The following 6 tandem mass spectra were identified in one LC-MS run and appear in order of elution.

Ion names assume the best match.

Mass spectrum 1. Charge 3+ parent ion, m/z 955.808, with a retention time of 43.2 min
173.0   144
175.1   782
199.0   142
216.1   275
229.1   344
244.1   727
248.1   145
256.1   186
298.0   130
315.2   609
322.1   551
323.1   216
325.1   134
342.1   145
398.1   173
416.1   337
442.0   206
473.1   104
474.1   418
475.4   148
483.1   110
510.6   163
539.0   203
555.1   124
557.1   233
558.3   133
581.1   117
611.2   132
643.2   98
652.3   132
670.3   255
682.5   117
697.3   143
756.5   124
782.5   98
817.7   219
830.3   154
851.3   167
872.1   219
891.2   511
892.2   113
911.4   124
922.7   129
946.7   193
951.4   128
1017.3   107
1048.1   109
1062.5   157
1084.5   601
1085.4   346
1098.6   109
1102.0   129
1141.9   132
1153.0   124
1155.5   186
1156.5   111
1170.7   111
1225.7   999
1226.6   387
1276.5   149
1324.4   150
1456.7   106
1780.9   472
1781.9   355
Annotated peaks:
ion	m/z
y2+	248.1
y4+	474.1
y10+	1084.5
y11+	1155.5
y17+	1780.9
y20++	1062.5
y22++	1141.9
y24++	1225.7
y24+++	817.7
y25++	1276.5
y25+++	851.3
b2+	244.1
b3+	315.2
b4+	416.1
b15++	756.5
b3-NH3+	298.0
b4-H2O+	398.1
a2+	216.1
a7+	643.2
y17++ or b18++	891.2
y11+ iso1	1156.5
y17+ iso1	1781.9
Possible peptides:
1) NEATPASADDIPVETAQAPVNTAKPETK 0.90
Modified residues: none

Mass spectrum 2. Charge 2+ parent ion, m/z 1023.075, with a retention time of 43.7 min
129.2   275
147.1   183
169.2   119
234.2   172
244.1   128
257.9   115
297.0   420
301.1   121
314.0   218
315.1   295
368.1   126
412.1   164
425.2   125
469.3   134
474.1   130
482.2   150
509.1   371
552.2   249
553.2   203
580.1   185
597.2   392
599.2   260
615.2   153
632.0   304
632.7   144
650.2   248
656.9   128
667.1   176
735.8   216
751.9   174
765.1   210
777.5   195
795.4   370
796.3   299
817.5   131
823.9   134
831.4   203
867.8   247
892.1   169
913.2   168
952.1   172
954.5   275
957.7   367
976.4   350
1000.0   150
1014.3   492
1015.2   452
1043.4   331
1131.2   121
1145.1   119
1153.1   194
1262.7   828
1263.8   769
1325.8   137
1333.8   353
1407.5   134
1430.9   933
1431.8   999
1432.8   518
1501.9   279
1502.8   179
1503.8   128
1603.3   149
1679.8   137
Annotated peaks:
ion	m/z
y1+	147.1
y2+	244.1
y7+	795.4
y12+	1262.7
y12++	632.0
y13+	1333.8
y14+	1430.9
y15+	1501.9
y15++	751.9
b3+	314.0
b6+	615.2
y1-H2O+	129.2
y4-NH3+	469.3
y7-H2O+	777.5
b3-NH3+	297.0
b4-H2O+	425.2
b6-H2O+	597.2
precursor-H2O++	1014.3
y12+ iso1	1263.8
y14+ iso1	1431.8
y15+ iso1	1502.8
Possible peptides:
1) QGQETAPAPVLSAPVLNKPK 0.99
Modified residues: none

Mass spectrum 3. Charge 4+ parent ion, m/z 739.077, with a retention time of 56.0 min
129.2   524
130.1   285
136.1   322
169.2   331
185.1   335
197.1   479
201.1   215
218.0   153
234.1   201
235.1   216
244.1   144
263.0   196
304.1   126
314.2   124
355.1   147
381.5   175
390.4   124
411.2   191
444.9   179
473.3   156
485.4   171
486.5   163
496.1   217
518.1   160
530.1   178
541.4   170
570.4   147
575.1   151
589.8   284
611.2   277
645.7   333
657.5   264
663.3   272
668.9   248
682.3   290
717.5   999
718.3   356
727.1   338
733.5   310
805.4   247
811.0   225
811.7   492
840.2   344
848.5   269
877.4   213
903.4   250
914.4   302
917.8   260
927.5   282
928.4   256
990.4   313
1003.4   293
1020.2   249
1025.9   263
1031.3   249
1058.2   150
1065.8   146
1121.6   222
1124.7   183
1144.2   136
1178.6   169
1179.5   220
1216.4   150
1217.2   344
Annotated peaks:
ion	m/z
y3+	411.2
y5+	611.2
y7+	903.4
y8+	990.4
y9+	1121.6
y10+	1178.6
y10++	589.8
y12++	668.9
y21++	1179.5
b2+	263.0
b19++	1025.9
a2+	235.1
immonium Y	136.1
Possible peptides:
1) FDVPHTTEPMNFSNGTGMSYEAEHVR 0.90
Modified residues: none
Species: Xenopus laevis

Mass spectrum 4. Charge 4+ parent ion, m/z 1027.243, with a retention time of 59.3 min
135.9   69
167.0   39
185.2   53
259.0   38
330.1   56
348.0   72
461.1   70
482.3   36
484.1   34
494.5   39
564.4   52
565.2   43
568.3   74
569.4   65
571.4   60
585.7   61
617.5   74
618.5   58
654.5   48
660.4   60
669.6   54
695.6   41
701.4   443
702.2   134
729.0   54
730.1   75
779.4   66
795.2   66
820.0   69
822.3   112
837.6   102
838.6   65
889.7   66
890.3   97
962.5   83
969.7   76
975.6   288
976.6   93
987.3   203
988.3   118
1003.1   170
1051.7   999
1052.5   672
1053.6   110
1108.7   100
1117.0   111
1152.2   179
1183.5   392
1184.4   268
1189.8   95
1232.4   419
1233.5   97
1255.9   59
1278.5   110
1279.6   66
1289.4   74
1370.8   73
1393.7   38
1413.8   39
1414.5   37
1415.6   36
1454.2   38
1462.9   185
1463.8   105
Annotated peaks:
ion	m/z
y6+	660.4
y10++	571.4
y11+	1278.5
y12+	1393.7
y16++	890.3
y19+++	701.4
y22++	1232.4
y25++	1413.8
b8+	987.3
b10+	1183.5
b14++	822.3
b25++	1414.5
y18++ or b17++	1003.1
y19++ or b18++	1051.7
immonium Y	135.9
b8+ iso1	988.3
b10+ iso1	1184.4
y11+ iso1	1279.6
Possible peptides:
1) [Acetyl]-SQTEKIEEPVPSYLCEEPPEGTVKDHPQQQPGMISR 0.90
Modified residues: acetylation on the N-terminus
Species: Xenopus laevis

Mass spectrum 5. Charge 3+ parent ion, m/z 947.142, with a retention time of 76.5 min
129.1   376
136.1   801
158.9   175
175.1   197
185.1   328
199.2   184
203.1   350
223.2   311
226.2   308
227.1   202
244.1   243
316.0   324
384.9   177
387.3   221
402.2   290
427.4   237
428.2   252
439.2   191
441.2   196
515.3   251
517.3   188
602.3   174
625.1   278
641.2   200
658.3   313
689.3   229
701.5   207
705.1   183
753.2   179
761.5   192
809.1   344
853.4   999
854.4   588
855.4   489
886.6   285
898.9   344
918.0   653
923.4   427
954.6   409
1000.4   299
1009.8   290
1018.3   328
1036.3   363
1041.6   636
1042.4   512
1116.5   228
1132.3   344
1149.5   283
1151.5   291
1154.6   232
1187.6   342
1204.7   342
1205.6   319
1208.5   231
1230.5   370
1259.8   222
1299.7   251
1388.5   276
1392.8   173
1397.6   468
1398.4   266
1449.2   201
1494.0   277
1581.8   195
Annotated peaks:
ion	m/z
y1+	175.1
y3+	402.2
y4+	515.3
y7+	853.4
y7++	427.4
y8+	954.6
y9+	1041.6
y10+	1204.7
b5+	517.3
b10+	1036.3
b11+	1149.5
y10-NH3+	1187.6
immonium Y	136.1
y7+ iso1	854.4
y10+ iso1	1205.6
Possible peptides:
1) LTGMNESSDTIVVNSSYSTPQIIVQR 0.90
Modified residues: none

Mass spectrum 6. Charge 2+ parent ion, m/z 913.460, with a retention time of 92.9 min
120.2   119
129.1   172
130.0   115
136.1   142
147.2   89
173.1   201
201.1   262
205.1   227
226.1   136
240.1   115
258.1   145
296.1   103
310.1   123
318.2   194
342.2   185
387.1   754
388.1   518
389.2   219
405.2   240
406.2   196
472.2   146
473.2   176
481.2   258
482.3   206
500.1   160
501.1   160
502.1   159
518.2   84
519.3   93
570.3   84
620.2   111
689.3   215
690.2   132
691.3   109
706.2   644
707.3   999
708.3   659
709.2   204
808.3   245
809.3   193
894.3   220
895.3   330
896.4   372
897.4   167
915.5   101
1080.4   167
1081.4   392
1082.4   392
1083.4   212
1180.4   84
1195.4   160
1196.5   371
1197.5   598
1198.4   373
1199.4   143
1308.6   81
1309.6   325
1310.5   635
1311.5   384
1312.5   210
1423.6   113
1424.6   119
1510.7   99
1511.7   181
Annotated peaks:
ion	m/z
y1+	147.2
y2+	310.1
y4+	481.2
y6+	706.2
y8+	894.3
y9+	1080.4
y10+	1195.4
y11+	1308.6
b2+	205.1
b3+	318.2
b4+	405.2
b5+	518.2
y1-H2O+	129.1
y6-NH3+	689.3
b4-H2O+	387.1
immonium Y	136.1
Possible peptides:
1) FGISILDWSTPQGNYK 0.99
Modified residues: none
Species: Xenopus laevis

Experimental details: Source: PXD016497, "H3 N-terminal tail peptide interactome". The sample was taken from Xenopus laevis. Experimental condition: material: egg extract; extract: biotinylated H3.3 N-terminal tail peptide pull-down, streptavidin beads. The peptides result from digestion with trypsin. Spectra from Orbitrap Fusion, fragmentation method HCD. Fragments were measured at unit resolution, so match them within 0.5 m/z.